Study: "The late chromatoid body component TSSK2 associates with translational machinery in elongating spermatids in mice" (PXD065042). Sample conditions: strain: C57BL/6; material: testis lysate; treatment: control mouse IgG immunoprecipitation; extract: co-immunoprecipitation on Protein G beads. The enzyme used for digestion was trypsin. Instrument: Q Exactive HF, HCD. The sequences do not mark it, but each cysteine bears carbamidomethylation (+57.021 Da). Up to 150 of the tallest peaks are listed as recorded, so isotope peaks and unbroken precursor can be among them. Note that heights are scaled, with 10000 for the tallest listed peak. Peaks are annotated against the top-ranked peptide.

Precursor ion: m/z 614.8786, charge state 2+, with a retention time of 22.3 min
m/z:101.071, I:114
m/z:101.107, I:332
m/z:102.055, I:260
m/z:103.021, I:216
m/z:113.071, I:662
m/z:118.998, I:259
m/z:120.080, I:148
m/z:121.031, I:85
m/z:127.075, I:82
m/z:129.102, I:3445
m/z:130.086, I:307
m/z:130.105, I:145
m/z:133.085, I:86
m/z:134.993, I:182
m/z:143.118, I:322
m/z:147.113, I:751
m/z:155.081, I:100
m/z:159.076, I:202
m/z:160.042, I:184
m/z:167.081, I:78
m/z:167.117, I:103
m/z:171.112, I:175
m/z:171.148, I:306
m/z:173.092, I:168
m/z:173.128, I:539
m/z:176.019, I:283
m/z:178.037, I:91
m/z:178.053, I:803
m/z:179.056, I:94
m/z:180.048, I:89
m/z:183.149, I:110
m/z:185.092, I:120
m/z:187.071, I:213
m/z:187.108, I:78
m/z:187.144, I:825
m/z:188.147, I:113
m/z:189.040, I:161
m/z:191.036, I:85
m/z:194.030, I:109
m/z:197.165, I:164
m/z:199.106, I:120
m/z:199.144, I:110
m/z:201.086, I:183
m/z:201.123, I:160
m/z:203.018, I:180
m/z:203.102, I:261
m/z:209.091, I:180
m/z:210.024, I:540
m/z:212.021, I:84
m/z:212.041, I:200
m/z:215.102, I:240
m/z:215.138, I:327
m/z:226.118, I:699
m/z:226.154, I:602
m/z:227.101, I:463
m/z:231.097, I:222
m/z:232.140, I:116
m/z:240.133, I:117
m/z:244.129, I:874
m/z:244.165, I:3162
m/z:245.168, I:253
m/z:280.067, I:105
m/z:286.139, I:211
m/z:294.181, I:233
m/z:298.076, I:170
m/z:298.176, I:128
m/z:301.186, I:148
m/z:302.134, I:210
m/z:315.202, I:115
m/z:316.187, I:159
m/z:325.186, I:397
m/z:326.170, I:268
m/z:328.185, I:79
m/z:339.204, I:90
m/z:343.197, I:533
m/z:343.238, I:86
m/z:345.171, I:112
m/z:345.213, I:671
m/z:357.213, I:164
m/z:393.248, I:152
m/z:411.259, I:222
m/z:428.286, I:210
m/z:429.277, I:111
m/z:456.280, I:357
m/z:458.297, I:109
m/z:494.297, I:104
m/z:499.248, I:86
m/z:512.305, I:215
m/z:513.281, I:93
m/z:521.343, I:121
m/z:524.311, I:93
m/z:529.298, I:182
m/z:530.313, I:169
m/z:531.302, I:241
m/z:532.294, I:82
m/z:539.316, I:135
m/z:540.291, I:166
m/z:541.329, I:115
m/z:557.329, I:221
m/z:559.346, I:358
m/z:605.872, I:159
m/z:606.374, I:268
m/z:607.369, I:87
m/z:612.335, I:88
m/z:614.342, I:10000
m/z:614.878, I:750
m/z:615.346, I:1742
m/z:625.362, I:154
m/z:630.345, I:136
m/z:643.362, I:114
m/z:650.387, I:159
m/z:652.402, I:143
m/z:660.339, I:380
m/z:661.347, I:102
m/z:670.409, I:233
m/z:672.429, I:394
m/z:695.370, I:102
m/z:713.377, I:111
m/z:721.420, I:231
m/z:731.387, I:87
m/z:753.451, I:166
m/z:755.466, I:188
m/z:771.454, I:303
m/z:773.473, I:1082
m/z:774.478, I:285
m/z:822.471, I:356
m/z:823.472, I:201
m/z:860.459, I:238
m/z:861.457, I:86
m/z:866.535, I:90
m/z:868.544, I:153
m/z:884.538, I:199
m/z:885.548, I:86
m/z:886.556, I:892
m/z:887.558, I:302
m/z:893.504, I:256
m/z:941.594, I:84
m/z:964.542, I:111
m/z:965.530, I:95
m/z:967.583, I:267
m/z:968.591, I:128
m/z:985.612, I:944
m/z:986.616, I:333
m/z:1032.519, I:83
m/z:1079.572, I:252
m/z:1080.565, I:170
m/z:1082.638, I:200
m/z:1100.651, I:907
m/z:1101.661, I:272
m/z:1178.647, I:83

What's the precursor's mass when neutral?
That works out to 1227.743 Da: (m/z − 1.00728) × 2.

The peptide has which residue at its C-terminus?
K, lysine.

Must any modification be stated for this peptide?
No modifications to list.

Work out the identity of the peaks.
147.11 y1 +K, 244.17 y2 +P, 345.21 y3 +T, 458.30 y4 +L, 559.35 y5 +T, 672.43 y6 +I, 773.47 y7 +T, 886.56 y8 +L, 1100.65 y10 +DV, 244.13 b2 +KD, 343.20 b3 +V, 456.28 b4 +L, 557.33 b5 +T, 670.41 b6 +I, 771.45 b7 +T, 884.54 b8 +L, 1082.64 b10 +TP, 129.10 y1-H2O, 130.09 y1-NH3, 226.15 y2-H2O, 328.19 y3-NH3, 541.33 y5-H2O, 755.47 y7-H2O, 868.54 y8-H2O, 226.12 b2-H2O, 227.10 b2-NH3, 325.19 b3-H2O, 326.17 b3-NH3, 539.32 b5-H2O, 652.40 b6-H2O, 753.45 b7-H2O, 866.54 b8-H2O, 967.58 b9-H2O, 101.11 a1, 315.20 a3, 428.29 a4, 605.87 p-H2O++, 614.88 p++, 171.11 internal-TP-CO, 187.11 internal-DV-CO, 187.14 internal-LT-CO, 199.11 internal-TP, 215.10 internal-DV, 215.14 internal-LT, 298.18 internal-TIT-H2O, 316.19 internal-TIT, 130.11 y1-H2O M+1, 188.15 internal-LT-CO M+1, 245.17 y2 M+1, 774.48 y7 M+1, 885.55 b8 M+1, 887.56 y8 M+1, 968.59 b9-H2O M+1, 1101.66 y10 M+1

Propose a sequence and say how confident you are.
* KDVLTITLTPK | confident, 99%

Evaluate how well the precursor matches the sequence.
m/z (calc) = 614.8792; error = -1.0 ppm.

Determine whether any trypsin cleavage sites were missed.
1; cleavage was missed after K1.

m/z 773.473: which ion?
The peak at m/z 773.473 is y7: the last 7 residues (TITLTPK), charge 1+.